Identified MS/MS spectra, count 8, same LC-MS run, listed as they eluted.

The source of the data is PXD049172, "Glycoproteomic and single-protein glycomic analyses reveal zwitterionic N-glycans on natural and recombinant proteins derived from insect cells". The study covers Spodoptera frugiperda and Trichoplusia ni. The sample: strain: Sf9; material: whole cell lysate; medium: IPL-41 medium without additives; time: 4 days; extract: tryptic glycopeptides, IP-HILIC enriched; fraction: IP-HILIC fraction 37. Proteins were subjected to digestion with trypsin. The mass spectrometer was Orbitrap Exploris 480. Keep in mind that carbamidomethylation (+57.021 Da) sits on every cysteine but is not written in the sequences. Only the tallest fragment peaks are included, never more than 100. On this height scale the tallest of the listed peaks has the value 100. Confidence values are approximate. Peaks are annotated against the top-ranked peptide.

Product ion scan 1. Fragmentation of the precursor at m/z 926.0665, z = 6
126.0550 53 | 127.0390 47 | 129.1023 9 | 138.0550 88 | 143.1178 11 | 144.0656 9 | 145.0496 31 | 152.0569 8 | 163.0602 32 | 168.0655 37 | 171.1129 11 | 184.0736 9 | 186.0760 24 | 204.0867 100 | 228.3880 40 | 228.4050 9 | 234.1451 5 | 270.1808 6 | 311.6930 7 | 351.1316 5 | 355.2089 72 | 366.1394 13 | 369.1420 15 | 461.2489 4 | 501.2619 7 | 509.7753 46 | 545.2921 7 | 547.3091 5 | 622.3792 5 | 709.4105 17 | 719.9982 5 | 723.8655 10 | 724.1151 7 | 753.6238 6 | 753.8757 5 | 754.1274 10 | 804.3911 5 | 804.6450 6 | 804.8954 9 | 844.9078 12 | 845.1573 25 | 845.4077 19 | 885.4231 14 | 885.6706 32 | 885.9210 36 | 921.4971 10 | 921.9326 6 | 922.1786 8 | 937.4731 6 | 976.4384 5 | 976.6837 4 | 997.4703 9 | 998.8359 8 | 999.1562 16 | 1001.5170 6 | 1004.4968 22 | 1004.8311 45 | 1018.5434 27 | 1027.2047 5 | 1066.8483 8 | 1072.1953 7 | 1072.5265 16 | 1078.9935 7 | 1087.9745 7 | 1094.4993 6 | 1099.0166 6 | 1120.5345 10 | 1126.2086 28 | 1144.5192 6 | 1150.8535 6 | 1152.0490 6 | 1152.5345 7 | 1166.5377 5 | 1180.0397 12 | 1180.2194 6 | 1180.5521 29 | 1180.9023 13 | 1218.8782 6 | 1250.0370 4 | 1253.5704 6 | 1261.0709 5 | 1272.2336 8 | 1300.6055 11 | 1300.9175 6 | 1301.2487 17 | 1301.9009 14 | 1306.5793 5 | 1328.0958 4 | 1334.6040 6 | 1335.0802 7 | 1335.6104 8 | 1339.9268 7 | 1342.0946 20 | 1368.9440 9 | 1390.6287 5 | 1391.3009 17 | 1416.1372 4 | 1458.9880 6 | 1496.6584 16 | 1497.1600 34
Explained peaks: y5+ = 622.3792, y5++ = 311.6930, y6+ = 709.4105, y6++ = 355.2089, y8+ = 921.4971, y8++ = 461.2489, y9+ = 1018.5434, y9++ = 509.7753, y10++ = 545.2921, y9-NH3+ = 1001.5170, y9-NH3++ = 501.2619, b9-NH3+ = 1072.5265, HexNAc fragment oxonium = 138.0550, HexNAc fragment oxonium = 144.0656, HexNAc-2H2O oxonium = 168.0655, HexNAc-H2O oxonium = 186.0760, HexNAc oxonium = 204.0867, HexHexNAc oxonium = 366.1394, Y1++++ = 753.6238, Y2++++ = 804.3911, Y3++++ = 844.9078, Y4++++ = 885.4231, Y1+++ = 1004.4968, Y2+++ = 1072.1953, Y3+++ = 1126.2086, Y4+++ = 1180.2194, Y1++++ isotope = 753.8757, Y1++++ 2nd isotope = 754.1274, Y2++++ isotope = 804.6450, Y2++++ 2nd isotope = 804.8954, Y3++++ isotope = 845.1573, Y3++++ 2nd isotope = 845.4077, Y4++++ isotope = 885.6706, Y4++++ 2nd isotope = 885.9210, Y1+++ isotope = 1004.8311
Interpretation: RRGEENVTFCQTQLAPPDSPPRPR plus an N-glycan near 2741 Da; its composition is open, taking the precursor as the M+2 isotope peak
Est. probability: 90%

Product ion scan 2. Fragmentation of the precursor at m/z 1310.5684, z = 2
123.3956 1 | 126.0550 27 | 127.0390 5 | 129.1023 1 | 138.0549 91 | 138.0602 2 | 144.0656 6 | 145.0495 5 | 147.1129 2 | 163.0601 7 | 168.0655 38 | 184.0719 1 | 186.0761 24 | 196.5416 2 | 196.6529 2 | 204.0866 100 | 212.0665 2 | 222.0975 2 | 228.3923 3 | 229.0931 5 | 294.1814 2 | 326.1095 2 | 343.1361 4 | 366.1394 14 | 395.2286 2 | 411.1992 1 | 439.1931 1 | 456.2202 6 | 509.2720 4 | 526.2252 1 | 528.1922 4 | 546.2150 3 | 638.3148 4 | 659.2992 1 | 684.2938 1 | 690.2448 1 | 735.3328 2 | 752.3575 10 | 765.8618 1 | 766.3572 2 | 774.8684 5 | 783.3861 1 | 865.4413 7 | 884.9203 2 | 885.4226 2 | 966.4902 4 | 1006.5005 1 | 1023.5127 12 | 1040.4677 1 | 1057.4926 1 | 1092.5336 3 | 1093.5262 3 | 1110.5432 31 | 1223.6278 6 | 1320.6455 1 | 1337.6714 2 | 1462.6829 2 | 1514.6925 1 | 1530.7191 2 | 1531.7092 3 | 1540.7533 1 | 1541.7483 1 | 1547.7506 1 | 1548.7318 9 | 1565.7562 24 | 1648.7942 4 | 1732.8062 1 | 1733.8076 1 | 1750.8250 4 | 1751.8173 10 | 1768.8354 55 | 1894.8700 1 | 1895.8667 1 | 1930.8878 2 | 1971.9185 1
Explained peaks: y1+ = 147.1129, y2+ = 294.1814, y3+ = 395.2286, y4+ = 509.2720, y5+ = 638.3148, y6+ = 752.3575, y7+ = 865.4413, y8+ = 966.4902, y9+ = 1023.5127, y10+ = 1110.5432, y11+ = 1223.6278, y12+ = 1337.6714, b2+ = 229.0931, b3+ = 343.1361, b4+ = 456.2202, b10+ = 1057.4926, y1-H2O+ = 129.1023, y6-NH3+ = 735.3328, y10-H2O+ = 1092.5336, y10-NH3+ = 1093.5262, y12-NH3+ = 1320.6455, b2-NH3+ = 212.0665, b3-NH3+ = 326.1095, b4-NH3+ = 439.1931, b5-NH3+ = 526.2252, b7-NH3+ = 684.2938, b10-NH3+ = 1040.4677, HexNAc fragment oxonium = 138.0549, HexNAc fragment oxonium = 144.0656, HexNAc-2H2O oxonium = 168.0655, HexNAc-H2O oxonium = 186.0761, HexNAc oxonium = 204.0866, HexHexNAc oxonium = 366.1394, Hex2HexNAc oxonium = 528.1922, Y0++ = 783.3861, Y1++ = 884.9203, Y0+ = 1565.7562, Y1+ = 1768.8354, Y2+ = 1971.9185, Y1++ isotope = 885.4226
Interpretation: NNN[Glycan:HexNAc2Hex4]ISGTLNENTFK
Est. probability: 90%
Matched intensity: 80%
Species: Spodoptera frugiperda

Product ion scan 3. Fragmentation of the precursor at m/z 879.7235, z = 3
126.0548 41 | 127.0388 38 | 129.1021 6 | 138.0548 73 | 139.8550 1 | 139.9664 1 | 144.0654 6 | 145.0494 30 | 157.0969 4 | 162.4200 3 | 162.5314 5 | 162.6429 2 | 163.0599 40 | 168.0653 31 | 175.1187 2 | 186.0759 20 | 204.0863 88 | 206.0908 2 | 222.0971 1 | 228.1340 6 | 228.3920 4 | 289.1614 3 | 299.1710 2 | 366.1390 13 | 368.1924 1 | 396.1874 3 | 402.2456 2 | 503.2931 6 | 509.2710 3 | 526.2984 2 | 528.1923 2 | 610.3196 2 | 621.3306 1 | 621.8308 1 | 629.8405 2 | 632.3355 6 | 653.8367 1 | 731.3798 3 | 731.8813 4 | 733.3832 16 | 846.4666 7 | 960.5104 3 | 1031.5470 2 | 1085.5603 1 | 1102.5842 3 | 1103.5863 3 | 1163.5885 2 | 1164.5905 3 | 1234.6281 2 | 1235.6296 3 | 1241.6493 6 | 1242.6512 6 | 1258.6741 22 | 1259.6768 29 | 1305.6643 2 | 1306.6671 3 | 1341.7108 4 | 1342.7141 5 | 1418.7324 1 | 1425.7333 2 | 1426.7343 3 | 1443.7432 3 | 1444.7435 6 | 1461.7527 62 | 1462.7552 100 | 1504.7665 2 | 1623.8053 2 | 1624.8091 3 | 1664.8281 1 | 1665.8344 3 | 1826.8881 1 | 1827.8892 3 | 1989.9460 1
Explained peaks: y1+ = 175.1187, y2+ = 289.1614, y3+ = 402.2456, y4+ = 503.2931, y5+ = 632.3355, y6+ = 733.3832, y7+ = 846.4666, y8+ = 960.5104, y9+ = 1031.5470, y10+ = 1102.5842, b2+ = 157.0969, b3+ = 228.1340, b4+ = 299.1710, b6+ = 526.2984, y10-NH3+ = 1085.5603, b5-NH3+ = 396.1874, b6-NH3+ = 509.2710, b7-NH3+ = 610.3196, a2+ = 129.1021, HexNAc fragment oxonium = 138.0548, HexNAc fragment oxonium = 144.0654, HexNAc-2H2O oxonium = 168.0653, HexNAc-H2O oxonium = 186.0759, HexNAc oxonium = 204.0863, HexHexNAc oxonium = 366.1390, Hex2HexNAc oxonium = 528.1923, Y0++ = 629.8405, Y1++ = 731.3798, Y0+ = 1258.6741, Y1+ = 1461.7527, Y2+ = 1664.8281, Y3+ = 1826.8881, Y1++ isotope = 731.8813, y10+ isotope = 1103.5863, Y0+ isotope = 1259.6768, Y1+ isotope = 1462.7552
Interpretation: GVAAN[Glycan:HexNAc2Hex6]LTETLNR
Est. probability: 90%
Matched intensity: 70%

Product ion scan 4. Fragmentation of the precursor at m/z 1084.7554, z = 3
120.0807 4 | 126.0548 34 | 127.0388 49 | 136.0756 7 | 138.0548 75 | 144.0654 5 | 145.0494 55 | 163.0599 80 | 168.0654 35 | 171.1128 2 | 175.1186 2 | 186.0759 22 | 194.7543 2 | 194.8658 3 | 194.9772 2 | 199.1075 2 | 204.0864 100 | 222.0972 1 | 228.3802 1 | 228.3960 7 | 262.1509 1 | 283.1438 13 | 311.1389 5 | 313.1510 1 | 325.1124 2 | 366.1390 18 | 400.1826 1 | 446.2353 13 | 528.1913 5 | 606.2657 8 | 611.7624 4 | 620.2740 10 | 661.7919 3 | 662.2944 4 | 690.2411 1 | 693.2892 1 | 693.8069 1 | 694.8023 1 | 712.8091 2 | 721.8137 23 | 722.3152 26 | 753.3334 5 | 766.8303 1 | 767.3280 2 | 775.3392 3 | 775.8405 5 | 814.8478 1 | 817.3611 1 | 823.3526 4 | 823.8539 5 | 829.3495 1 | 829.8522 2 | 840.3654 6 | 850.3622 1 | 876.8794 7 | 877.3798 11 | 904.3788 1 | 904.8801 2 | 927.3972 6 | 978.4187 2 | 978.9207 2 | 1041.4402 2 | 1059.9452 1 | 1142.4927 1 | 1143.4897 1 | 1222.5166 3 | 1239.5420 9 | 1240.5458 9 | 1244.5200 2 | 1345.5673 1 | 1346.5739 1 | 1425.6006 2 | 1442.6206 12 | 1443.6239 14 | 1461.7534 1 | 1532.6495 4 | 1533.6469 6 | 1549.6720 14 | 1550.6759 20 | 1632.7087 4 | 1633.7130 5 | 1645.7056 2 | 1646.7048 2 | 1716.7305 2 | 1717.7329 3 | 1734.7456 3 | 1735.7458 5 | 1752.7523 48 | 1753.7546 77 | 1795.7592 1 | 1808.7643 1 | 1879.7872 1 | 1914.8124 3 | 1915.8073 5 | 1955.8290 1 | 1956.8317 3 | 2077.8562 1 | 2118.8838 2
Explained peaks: y1+ = 175.1186, y2+ = 262.1509, y4+ = 446.2353, y5+ = 606.2657, y6+ = 753.3334, y7+ = 840.3654, y8+ = 927.3972, y9+ = 1041.4402, y10+ = 1142.4927, y11+ = 1239.5420, y11++ = 620.2740, y12++ = 693.8069, b2+ = 311.1389, y11-NH3+ = 1222.5166, y11-NH3++ = 611.7624, b6-NH3+ = 693.2892, a2+ = 283.1438, HexNAc fragment oxonium = 138.0548, HexNAc fragment oxonium = 144.0654, HexNAc-2H2O oxonium = 168.0654, HexNAc-H2O oxonium = 186.0759, HexNAc oxonium = 204.0864, HexHexNAc oxonium = 366.1390, Hex2HexNAc oxonium = 528.1913, Y0++ = 775.3392, Y1++ = 876.8794, Y2++ = 978.4187, Y0+ = 1549.6720, Y1+ = 1752.7523, Y2+ = 1955.8290, int. PT-CO = 171.1128, int. PT = 199.1075, int. PTN = 313.1510, int. PTNS = 400.1826, Imm-F = 120.0807, Imm-Y = 136.0756, Y0++ isotope = 775.8405, Y1++ isotope = 877.3798, Y2++ isotope = 978.9207, y10+ isotope = 1143.4897, y11+ isotope = 1240.5458, Y0+ isotope = 1550.6759, Y1+ isotope = 1753.7546, Y2+ isotope = 1956.8317
Interpretation: YFPTN[Glycan:HexNAc2Hex8]SSFCPSSR
Est. probability: 90%
Matched intensity: 58%

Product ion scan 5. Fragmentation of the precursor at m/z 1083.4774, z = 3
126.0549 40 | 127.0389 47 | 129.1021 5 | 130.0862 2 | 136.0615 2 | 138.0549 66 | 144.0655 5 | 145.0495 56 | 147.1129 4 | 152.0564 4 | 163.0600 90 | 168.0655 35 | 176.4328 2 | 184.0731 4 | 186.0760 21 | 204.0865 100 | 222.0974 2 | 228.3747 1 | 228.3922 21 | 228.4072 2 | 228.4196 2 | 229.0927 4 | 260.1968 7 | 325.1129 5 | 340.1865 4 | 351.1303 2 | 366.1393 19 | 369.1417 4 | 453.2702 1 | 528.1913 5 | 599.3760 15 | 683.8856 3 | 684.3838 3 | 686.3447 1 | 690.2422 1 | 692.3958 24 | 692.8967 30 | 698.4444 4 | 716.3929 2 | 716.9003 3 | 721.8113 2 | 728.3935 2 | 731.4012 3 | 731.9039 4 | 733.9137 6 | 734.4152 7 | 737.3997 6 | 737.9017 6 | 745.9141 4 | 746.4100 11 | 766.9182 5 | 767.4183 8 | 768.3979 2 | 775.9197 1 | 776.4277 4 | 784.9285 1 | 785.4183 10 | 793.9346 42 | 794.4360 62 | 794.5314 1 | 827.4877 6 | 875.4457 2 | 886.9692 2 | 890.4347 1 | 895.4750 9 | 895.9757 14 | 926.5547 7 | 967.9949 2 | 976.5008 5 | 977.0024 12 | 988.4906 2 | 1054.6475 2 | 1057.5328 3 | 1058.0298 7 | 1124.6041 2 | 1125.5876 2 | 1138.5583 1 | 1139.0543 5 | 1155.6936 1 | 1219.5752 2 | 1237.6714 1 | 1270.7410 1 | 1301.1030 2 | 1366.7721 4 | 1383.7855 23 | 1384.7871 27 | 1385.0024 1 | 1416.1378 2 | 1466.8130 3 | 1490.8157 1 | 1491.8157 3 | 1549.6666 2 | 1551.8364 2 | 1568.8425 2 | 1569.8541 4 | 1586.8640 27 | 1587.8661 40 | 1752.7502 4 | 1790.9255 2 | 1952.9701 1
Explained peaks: y1+ = 147.1129, y2+ = 260.1968, y5+ = 599.3760, y6+ = 698.4444, y7+ = 827.4877, y8+ = 926.5547, y9+ = 1054.6475, y10+ = 1155.6936, b2+ = 229.0927, b6+ = 686.3447, b7+ = 785.4183, b10+ = 1124.6041, b11+ = 1237.6714, y1-H2O+ = 129.1021, y1-NH3+ = 130.0862, HexNAc fragment oxonium = 138.0549, HexNAc fragment oxonium = 144.0655, HexNAc-2H2O oxonium = 168.0655, HexNAc-H2O oxonium = 186.0760, HexNAc oxonium = 204.0865, HexHexNAc oxonium = 366.1393, Hex2HexNAc oxonium = 528.1913, Y0++ = 692.3958, Y1++ = 793.9346, Y2++ = 895.4750, Y3++ = 976.5008, Y4++ = 1057.5328, Y5++ = 1138.5583, Y0+ = 1383.7855, Y1+ = 1586.8640, int. PLE = 340.1865, int. PLEL = 453.2702, Y0++ isotope = 692.8967, Y1++ isotope = 794.4360, Y2++ isotope = 895.9757, Y4++ isotope = 1058.0298, Y0+ isotope = 1384.7871, Y1+ isotope = 1587.8661
Interpretation: N[Glycan:HexNAc2Hex9]NTKVEVPLELK
Est. probability: 90%
Matched intensity: 60%
Species: Spodoptera frugiperda

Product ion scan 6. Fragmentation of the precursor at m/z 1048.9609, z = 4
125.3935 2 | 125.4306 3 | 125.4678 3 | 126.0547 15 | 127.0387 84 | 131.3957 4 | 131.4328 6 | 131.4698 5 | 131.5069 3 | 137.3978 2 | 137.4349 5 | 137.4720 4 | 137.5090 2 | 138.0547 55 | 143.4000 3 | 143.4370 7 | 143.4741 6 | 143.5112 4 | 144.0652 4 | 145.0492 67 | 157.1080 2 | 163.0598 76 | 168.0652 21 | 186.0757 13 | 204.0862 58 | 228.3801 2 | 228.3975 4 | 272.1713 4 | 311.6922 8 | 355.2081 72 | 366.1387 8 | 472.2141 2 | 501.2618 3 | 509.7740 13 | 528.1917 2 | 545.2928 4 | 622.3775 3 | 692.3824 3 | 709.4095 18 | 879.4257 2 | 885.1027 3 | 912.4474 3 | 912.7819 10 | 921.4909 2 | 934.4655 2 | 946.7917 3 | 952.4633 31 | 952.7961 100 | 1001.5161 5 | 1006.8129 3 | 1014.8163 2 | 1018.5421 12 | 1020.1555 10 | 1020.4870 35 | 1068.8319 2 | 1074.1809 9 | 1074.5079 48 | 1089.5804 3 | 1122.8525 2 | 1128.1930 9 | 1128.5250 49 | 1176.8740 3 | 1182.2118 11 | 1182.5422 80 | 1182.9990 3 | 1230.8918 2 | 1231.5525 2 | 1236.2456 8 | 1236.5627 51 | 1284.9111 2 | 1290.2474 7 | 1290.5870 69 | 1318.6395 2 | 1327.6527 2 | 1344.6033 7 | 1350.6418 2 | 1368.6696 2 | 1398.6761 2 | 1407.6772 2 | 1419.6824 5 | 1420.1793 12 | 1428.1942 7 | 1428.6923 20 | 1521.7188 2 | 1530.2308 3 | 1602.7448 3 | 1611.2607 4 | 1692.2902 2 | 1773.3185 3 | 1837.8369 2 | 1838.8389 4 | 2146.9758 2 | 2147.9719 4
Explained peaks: y2+ = 272.1713, y5+ = 622.3775, y5++ = 311.6922, y6+ = 709.4095, y6++ = 355.2081, y8+ = 921.4909, y9+ = 1018.5421, y9++ = 509.7740, y10+ = 1089.5804, y10++ = 545.2928, b4+ = 472.2141, y1-H2O+ = 157.1080, y6-NH3+ = 692.3824, y9-NH3+ = 1001.5161, y9-NH3++ = 501.2618, HexNAc fragment oxonium = 138.0547, HexNAc fragment oxonium = 144.0652, HexNAc-2H2O oxonium = 168.0652, HexNAc-H2O oxonium = 186.0757, HexNAc oxonium = 204.0862, HexHexNAc oxonium = 366.1387, Hex2HexNAc oxonium = 528.1917, Y1+++ = 952.4633, Y2+++ = 1020.1555, Y3+++ = 1074.1809, Y4+++ = 1128.1930, Y5+++ = 1182.2118, Y1++ = 1428.1942, Y1+++ isotope = 952.7961, Y1++ isotope = 1428.6923
Interpretation: RGEEN[Glycan:HexNAc2Hex7]VTFCQTQLAPPDSPPRPR
Est. probability: 90%
Matched intensity: 40%

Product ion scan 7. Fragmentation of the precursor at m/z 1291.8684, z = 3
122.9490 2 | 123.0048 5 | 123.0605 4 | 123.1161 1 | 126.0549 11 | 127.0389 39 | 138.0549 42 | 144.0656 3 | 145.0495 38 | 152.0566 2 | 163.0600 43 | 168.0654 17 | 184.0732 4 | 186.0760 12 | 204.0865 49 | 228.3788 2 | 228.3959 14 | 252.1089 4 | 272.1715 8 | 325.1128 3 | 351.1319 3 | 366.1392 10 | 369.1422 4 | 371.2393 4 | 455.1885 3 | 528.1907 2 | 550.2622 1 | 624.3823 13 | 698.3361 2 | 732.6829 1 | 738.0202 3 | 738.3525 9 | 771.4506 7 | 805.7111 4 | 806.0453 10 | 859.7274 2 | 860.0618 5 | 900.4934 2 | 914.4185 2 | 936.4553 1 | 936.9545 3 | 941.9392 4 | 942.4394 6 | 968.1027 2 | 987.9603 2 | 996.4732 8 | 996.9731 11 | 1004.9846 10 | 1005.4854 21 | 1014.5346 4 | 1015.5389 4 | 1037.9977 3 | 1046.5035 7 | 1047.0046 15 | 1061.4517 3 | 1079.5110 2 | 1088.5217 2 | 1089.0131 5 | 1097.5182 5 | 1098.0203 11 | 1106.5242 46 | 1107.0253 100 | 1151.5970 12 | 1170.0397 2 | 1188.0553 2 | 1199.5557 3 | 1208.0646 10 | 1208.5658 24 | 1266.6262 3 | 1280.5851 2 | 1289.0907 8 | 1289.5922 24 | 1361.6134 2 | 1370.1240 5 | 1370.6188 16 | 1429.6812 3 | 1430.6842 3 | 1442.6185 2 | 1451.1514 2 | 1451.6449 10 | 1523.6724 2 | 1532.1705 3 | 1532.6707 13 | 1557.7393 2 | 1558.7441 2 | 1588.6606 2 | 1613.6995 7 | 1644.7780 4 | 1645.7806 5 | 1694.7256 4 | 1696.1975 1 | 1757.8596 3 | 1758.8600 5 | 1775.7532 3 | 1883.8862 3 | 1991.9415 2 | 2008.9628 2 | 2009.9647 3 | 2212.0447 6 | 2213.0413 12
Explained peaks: y2+ = 272.1715, y3+ = 371.2393, y6+ = 624.3823, y7+ = 771.4506, y8+ = 900.4934, y9+ = 1014.5346, y10+ = 1151.5970, y11+ = 1266.6262, y12+ = 1429.6812, y13+ = 1557.7393, y14+ = 1644.7780, y15+ = 1757.8596, y16++ = 936.4553, b2+ = 252.1089, HexNAc fragment oxonium = 138.0549, HexNAc fragment oxonium = 144.0656, HexNAc-2H2O oxonium = 168.0654, HexNAc-H2O oxonium = 186.0760, HexNAc oxonium = 204.0865, HexHexNAc oxonium = 366.1392, Hex2HexNAc oxonium = 528.1907, Y1+++ = 738.0202, Y2+++ = 805.7111, Y3+++ = 859.7274, Y0++ = 1004.9846, Y1++ = 1106.5242, Y2++ = 1208.0646, Y3++ = 1289.0907, Y4++ = 1370.1240, Y5++ = 1451.1514, Y0+ = 2008.9628, Y1+ = 2212.0447, Y2+++ isotope = 806.0453, Y3+++ isotope = 860.0618, y16++ isotope = 936.9545, Y0++ isotope = 1005.4854, y9+ isotope = 1015.5389, Y1++ isotope = 1107.0253, Y2++ isotope = 1208.5658, Y3++ isotope = 1289.5922, y12+ isotope = 1430.6842, y13+ isotope = 1558.7441, y14+ isotope = 1645.7806, y15+ isotope = 1758.8600, Y0+ isotope = 2009.9647, Y1+ isotope = 2213.0413
Interpretation: HN[Glycan:HexNAc2Hex9]LSQYDHNEFPGVVPR
Est. probability: 90%
Matched intensity: 60%

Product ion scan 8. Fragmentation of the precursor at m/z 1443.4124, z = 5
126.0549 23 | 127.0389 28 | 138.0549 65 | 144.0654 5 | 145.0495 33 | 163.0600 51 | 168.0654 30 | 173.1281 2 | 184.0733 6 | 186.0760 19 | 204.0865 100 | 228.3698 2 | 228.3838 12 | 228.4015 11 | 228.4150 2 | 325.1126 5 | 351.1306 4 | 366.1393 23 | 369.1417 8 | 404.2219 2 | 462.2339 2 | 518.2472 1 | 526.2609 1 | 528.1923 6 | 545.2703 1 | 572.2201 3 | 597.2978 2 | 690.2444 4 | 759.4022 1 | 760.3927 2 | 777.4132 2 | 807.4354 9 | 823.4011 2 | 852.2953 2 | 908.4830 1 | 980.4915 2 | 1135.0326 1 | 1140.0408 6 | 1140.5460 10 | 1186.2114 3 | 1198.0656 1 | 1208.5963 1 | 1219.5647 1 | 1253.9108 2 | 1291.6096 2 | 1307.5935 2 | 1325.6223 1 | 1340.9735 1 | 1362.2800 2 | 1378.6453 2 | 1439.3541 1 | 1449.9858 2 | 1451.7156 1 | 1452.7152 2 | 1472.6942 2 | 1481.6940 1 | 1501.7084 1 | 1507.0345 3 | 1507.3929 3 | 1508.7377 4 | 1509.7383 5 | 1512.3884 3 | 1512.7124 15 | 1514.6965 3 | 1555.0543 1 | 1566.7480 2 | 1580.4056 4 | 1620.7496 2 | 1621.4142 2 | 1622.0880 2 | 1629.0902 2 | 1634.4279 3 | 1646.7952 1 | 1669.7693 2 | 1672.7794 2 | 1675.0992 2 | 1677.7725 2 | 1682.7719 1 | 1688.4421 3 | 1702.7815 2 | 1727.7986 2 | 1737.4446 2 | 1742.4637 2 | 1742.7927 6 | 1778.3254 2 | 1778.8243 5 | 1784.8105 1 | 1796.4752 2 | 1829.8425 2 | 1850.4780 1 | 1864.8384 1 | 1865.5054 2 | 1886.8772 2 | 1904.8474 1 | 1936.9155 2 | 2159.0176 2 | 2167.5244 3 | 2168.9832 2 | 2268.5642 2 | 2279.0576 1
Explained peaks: y4+ = 526.2609, y5+ = 597.2978, y7+ = 807.4354, y7++ = 404.2219, y8+ = 908.4830, y23++ = 1325.6223, b4+ = 462.2339, b7+ = 777.4132, b5-H2O+ = 545.2703, b7-H2O+ = 759.4022, b7-NH3+ = 760.3927, a2+ = 173.1281, HexNAc fragment oxonium = 138.0549, HexNAc fragment oxonium = 144.0654, HexNAc-2H2O oxonium = 168.0654, HexNAc-H2O oxonium = 186.0760, HexNAc oxonium = 204.0865, HexHexNAc oxonium = 366.1393, Hex2HexNAc oxonium = 528.1923, Y0^5 = 823.4011, Y1+++ = 1439.3541, Y2+++ = 1507.0345
Interpretation: SLNFTLTPDNFVNGSKDPM[Oxidation]ELYHGPEWVTPLATSYR carrying about 3098 Da of N-glycan of unsettled composition, taking the precursor as the M+2 isotope peak
Est. probability: 90%